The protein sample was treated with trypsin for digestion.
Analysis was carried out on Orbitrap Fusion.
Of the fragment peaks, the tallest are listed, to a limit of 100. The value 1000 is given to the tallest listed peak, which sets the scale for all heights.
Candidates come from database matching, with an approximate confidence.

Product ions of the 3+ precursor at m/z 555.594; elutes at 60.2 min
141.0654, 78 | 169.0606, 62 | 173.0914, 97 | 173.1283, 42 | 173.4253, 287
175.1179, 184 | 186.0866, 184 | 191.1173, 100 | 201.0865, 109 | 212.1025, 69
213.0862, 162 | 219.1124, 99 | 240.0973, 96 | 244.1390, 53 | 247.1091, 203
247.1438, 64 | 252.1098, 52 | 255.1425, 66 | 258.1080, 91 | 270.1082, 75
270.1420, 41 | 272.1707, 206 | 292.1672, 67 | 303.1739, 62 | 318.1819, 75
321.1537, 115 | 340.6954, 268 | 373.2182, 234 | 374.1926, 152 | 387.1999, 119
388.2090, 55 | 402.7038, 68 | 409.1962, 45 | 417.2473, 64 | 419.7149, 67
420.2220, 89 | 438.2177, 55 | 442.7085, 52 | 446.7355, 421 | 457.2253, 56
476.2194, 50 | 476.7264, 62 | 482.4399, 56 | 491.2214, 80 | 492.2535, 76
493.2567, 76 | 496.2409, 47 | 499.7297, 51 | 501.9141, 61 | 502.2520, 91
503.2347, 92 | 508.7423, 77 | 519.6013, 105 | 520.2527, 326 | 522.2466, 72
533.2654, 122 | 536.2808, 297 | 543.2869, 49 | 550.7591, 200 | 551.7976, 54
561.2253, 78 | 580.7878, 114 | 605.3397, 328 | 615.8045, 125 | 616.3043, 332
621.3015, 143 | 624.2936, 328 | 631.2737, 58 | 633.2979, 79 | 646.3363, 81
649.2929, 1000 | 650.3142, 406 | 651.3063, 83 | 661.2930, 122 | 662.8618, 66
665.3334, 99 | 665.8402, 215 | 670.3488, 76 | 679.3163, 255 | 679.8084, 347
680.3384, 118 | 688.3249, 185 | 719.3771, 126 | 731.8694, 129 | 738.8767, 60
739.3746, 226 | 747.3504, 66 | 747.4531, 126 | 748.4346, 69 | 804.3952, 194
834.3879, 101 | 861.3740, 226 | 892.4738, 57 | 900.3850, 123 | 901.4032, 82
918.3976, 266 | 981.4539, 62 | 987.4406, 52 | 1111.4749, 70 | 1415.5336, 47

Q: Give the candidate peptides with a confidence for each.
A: SREFEPDGPNYTPR
Probability correct: 0.99

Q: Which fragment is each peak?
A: 649.2929 b5 | 650.3142 y5 | 520.2527 b4 | 536.2808 y4 | 918.3976 b8 | 373.2182 y3 | 861.3740 b7 | 272.1707 y2 | 804.3952 y7 | 175.1179 y1 | 374.1926 y6^2+ | 621.3015 a5 | 900.3850 b8-H2O | 901.4032 y8-H2O | 633.2979 y5-NH3 | 508.7423 y9^2+ | 492.2535 a4 | 270.1082 internal PDG | 1111.4749 b10-H2O | 402.7038 y7^2+ | 255.1425 y2-NH3 | 631.2737 b5-H2O | 244.1390 b2 | 499.7297 y9-H2O^2+

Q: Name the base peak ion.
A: Peak at m/z 649.2929, assigned b5: the first 5 residues (SREFE), charge 1+.

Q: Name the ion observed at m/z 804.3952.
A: The peak at m/z 804.3952 is the ion y7, which here means the last 7 residues (GPNYTPR), charge 1+.

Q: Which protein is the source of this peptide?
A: Putative IMP cyclohydrolase (CLOSTASPAR_05887, C0D9D8, [Clostridium] asparagiforme), residues 111 to 124.